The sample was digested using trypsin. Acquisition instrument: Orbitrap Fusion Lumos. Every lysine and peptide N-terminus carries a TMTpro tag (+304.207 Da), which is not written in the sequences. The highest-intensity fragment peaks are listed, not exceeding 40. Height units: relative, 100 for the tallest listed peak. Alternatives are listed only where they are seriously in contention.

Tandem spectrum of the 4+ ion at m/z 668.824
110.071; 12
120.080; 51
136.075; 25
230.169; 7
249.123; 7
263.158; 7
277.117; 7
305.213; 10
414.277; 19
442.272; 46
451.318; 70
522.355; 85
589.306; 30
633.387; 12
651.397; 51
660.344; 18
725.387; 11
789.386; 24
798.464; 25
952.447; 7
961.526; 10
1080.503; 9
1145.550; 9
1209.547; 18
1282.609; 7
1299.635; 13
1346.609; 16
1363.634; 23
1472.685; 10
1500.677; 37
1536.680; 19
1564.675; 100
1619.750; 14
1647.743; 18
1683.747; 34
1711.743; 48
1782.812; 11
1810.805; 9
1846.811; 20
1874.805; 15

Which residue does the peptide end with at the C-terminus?
K = lysine.

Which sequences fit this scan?
HM[+15.9949]AEYQEHW[+31.9898]FYFEAK (fairly high, 90%)

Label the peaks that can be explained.
immonium H (110.071) | immonium F (120.080) | immonium Y (136.075) | int(FE-CO) (249.123) | int(FE) (277.117) | whole tag (305.213) | a1 (414.277) | b1 (442.272) | y1 (451.318) | y2 (522.355) | b2 (589.306) | y3-H2O (633.387) | y3 (651.397) | b3 (660.344) | b4-CH4SO (725.387) | b4 (789.386) | y4 (798.464) | b5 (952.447) | y5 (961.526) | b6 (1080.503) | b7-CH4SO (1145.550) | b7 (1209.547) | b8-CH4SO (1282.609) | b8 (1346.609) | b9-CH4SO (1500.677) | a9 (1536.680) | b9 (1564.675) | b10-CH4SO (1647.743) | a10 (1683.747) | b10 (1711.743) | b11-CH4SO (1810.805) | a11 (1846.811) | b11 (1874.805)

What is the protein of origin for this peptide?
Inactive ADP-ribosyltransferase ARH2 (Adprhl1, Q8BGK2), residues 212 to 226.